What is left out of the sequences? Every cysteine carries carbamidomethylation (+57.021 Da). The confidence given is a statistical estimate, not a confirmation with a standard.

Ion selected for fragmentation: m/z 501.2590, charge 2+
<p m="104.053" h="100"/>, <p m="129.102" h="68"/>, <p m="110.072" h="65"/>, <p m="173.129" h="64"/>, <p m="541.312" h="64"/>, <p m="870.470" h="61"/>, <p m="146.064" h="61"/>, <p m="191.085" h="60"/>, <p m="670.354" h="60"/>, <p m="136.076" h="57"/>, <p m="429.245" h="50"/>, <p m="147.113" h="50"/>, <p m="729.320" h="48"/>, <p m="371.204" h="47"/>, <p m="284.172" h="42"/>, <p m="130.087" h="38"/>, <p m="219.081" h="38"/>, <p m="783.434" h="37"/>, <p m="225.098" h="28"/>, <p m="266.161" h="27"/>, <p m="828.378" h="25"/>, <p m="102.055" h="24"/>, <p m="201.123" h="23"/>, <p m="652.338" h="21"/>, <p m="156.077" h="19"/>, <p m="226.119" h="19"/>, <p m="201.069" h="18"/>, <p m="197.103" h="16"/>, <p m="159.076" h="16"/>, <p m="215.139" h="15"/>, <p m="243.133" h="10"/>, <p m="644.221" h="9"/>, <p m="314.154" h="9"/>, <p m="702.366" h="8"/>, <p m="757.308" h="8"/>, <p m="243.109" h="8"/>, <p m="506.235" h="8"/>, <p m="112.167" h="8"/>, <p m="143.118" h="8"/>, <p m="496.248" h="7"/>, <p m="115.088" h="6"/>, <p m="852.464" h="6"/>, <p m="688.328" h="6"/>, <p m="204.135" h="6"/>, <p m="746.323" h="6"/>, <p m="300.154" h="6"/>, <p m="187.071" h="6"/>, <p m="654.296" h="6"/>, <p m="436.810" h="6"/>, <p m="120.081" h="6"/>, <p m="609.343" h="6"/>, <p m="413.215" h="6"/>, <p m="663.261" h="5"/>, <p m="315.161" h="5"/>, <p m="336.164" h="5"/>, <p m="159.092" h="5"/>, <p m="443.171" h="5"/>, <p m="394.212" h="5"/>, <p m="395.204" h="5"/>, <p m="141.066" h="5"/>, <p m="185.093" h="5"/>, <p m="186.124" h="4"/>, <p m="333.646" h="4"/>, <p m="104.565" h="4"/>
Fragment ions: y1 +K = 147.11; y2 +H = 284.17; y3 +S = 371.20; y5 +GL = 541.31; y6 +E = 670.35; y7 +L = 783.43; y8 +S = 870.47; b2 +MS = 219.08; y1-H2O = 129.10; y1-NH3 = 130.09; y2-H2O = 266.16; y6-H2O = 652.34; y8-H2O = 852.46; b2-H2O = 201.07; b3-H2O = 314.15; a2 = 191.09; int EG-CO = 159.08; int SL-CO = 173.13; int EG = 187.07; int SH-CO = 197.10; int SL = 201.12; int LE-CO = 215.14; int SH = 225.10; int LE = 243.13; int LEG = 300.15; int GLSH = 395.20; imm(E) = 102.06; imm(M) = 104.05; imm(H) = 110.07
Call: MSLEGLSHK (0.99)
PTMs: none
Monoisotopic mass: 1000.5012 Da
Intensity explained: 70%
Bonds covered: 7 of 8
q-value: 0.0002

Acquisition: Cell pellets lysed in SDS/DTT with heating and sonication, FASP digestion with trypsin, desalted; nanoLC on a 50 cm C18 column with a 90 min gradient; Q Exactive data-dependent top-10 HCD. Experimental condition: organism: Treponema pedis; material: cell pellet. The proteins underwent trypsin digestion. The experiment used Q Exactive as its mass spectrometer.